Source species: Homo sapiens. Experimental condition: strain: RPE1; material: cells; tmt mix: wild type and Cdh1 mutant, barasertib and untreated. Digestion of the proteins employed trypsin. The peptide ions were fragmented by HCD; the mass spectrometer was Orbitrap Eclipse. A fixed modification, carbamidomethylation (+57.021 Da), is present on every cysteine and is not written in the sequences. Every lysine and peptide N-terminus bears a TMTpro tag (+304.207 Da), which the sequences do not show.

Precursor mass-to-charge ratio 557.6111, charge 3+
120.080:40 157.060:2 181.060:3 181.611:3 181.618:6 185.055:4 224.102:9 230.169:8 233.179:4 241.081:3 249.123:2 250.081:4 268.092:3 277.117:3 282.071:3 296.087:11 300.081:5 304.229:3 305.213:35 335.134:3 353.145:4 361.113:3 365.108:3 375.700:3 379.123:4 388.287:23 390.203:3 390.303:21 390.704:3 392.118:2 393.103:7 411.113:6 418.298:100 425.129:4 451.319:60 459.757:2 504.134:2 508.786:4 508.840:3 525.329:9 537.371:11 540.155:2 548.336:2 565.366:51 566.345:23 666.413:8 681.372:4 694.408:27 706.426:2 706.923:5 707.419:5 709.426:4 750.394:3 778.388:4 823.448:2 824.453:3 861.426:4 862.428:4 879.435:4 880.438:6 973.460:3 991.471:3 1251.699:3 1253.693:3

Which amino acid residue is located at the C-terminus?
Lysine (K).

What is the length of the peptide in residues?
8 residues long.

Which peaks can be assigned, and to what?
- F immonium, 120.080
- internal-FE-CO, 249.123
- internal-FE, 277.117
- whole tag, 305.213
- y4-H3PO4++, 375.700
- a1, 390.303
- b1, 418.298
- y1, 451.319
- a2, 537.371
- y2-H2O, 548.336
- b2, 565.366
- y2, 566.345
- a3, 666.413
- y3, 681.372
- b3, 694.408
- y4-H3PO4, 750.394
- b4, 823.448
- y5-H3PO4, 879.435

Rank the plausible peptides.
LFEES[+79.9663]DDK
Est. probability: 99%

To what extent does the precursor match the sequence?
By calculation the m/z is 557.6105, which means an error of +1.0 ppm.